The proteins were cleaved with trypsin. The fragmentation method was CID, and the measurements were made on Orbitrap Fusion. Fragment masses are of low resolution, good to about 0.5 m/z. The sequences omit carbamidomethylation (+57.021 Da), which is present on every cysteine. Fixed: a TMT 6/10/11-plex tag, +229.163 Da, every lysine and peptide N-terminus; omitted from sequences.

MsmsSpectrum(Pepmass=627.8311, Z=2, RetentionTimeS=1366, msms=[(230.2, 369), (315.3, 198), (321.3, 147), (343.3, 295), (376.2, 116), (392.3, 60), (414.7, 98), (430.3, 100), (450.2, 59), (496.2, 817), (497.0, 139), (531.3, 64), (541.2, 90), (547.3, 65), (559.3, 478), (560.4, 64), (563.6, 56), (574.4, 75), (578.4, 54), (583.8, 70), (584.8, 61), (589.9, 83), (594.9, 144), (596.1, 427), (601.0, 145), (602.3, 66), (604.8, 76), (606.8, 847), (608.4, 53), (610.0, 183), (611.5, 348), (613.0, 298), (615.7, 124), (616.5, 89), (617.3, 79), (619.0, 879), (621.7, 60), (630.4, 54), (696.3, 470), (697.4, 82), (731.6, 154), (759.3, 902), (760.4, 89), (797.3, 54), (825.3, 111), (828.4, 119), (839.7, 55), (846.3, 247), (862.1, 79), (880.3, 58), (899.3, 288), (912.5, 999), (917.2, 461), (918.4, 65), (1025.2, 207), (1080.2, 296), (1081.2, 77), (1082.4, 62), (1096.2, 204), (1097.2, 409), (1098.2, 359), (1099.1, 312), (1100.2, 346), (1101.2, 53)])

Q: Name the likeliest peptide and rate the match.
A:
- ISEAESAYR, 0.99

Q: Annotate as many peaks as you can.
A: a1 315.3 | b1 343.3 | b2 430.3 | y4 496.2 | y4 M+1 497.0 | a3 531.3 | b3-18 541.2 | b3 559.3 | b3 M+1 560.4 | a4 602.3 | prec-18^2 619.0 | b4 630.4 | y6 696.3 | y6 M+1 697.4 | b5 759.3 | b5 M+1 760.4 | y7 825.3 | b6-18 828.4 | b6 846.3 | b7-18 899.3 | y8 912.5 | b7 917.2 | b7 M+1 918.4

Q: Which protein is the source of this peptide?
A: Protein O-mannosyl-transferase TMTC2 (TMTC2, Q8N394), residues 509 to 517.